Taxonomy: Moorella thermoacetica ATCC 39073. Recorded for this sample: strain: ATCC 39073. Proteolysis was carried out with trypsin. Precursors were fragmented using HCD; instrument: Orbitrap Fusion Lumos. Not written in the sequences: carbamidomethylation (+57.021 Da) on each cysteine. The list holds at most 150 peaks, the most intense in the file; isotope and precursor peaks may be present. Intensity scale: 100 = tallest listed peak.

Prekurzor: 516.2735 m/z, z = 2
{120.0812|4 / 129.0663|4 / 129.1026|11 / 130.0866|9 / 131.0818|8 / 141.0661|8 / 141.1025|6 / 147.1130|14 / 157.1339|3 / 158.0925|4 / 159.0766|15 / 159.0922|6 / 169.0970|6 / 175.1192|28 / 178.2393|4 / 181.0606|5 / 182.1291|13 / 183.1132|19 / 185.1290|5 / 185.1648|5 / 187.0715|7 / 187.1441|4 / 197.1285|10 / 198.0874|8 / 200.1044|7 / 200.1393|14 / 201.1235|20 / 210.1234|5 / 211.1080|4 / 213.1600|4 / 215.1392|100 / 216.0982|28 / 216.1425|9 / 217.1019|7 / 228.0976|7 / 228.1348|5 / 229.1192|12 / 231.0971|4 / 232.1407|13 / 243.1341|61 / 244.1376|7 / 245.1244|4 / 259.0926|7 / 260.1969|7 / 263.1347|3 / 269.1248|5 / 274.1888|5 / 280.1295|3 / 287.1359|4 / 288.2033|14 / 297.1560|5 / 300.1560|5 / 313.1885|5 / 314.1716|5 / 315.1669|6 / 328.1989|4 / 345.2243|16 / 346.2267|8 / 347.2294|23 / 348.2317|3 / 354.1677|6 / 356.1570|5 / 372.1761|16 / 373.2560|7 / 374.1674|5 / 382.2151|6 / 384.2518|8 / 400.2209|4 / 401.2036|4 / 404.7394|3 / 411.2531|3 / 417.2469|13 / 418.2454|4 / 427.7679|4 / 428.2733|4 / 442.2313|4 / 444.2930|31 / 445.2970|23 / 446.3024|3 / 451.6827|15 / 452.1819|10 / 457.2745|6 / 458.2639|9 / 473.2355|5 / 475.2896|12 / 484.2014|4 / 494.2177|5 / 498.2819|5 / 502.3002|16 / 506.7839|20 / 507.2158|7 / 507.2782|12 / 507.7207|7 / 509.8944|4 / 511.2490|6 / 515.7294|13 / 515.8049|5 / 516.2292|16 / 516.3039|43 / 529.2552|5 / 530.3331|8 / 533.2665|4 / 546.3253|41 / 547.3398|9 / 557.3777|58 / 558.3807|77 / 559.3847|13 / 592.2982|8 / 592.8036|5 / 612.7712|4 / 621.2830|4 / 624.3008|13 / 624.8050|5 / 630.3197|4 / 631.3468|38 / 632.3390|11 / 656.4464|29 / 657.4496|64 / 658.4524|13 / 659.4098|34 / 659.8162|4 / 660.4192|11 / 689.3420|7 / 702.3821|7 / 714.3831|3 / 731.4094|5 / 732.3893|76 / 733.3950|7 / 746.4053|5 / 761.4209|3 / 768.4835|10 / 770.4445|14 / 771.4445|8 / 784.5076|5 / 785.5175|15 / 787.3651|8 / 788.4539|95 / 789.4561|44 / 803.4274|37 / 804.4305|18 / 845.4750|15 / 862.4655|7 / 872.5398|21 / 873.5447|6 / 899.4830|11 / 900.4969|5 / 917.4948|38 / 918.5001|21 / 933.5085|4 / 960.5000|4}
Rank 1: ADITEEVVR - 0.90
Chemical formula: C43H74N12O17 | Monoisotopic mass: 1030.5295 Da | Backbone bonds with an ion: 8 of 8 | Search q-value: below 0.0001 | Species: Moorella thermoacetica | Order taken from the database: none
Annotation: 175.12 = y1 | 274.19 = y2 | 373.26 = y3 | 502.30 = y4 | 631.35 = y5 | 732.39 = y6 | 845.48 = y7 | 960.50 = y8 | 187.07 = b2 | 300.16 = b3 | 401.20 = b4 | 158.09 = y1-NH3 | 714.38 = y6-H2O | 159.08 = a2 | 733.40 = y6 isotope
Likely interfering peptide: LEELAQSIK (2+, m/z 515.79): 147.11 = y1 | 243.13 = b2 | 260.20 = y2 | 347.23 = y3 | 372.18 = b3 | 475.29 = y4 | 546.33 = y5 | 659.41 = y6 | 788.45 = y7 | 917.49 = y8